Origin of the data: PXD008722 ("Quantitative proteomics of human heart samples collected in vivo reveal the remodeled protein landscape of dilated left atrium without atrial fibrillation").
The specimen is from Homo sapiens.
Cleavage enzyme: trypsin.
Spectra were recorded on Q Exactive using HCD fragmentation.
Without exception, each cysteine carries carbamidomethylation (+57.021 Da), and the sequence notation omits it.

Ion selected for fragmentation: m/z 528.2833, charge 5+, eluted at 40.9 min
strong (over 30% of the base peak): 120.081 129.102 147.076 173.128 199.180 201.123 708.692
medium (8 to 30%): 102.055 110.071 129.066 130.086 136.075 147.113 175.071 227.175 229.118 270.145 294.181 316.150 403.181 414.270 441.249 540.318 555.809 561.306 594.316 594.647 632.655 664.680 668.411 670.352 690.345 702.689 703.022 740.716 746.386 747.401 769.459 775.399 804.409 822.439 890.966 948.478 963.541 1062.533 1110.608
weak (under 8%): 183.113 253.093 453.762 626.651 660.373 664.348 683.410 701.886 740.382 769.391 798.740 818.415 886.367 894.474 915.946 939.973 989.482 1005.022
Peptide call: LLSSLDIDHNQYKFGHTKVFFK (99%)
Modifications: none; Chemical formula: C124H185N31O33; Theoretical neutral mass: 2636.3751 Da; Precursor error: +1.9 ppm; Bonds covered: 17 of 21; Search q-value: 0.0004; Observed mass: 2636.380 Da; Residues whose order the peaks leave open: N10-K13
Interpreted peaks:
y1: 147.113
y2: 294.181
y3: 441.249
y4: 540.318
y5: 668.411
y6: 769.459
y7(2+): 453.762
y8: 963.541
y9: 1110.608
y9(2+): 555.809
y13(2+): 822.439
y14(2+): 890.966
y14(3+): 594.316
y15(2+): 948.478
y15(3+): 632.655
y16(2+): 1005.022
y16(3+): 670.352
y17(2+): 1062.533
y17(3+): 708.692
y18(3+): 746.386
y19(3+): 775.399
y20(3+): 804.409
b2: 227.175
y1-H2O: 129.102
y1-NH3: 130.086
y15-NH3(2+): 939.973
a2: 199.180
SS-CO internal: 147.076
LS-CO internal: 173.128
SS internal: 175.071
LS-H2O internal: 183.113
LS internal: 201.123
LD internal: 229.118
DH internal: 253.093
SLD internal: 316.150
SSLD internal: 403.181
imm(H): 110.071
imm(F): 120.081
imm(Y): 136.075
y14(3+)+i: 594.647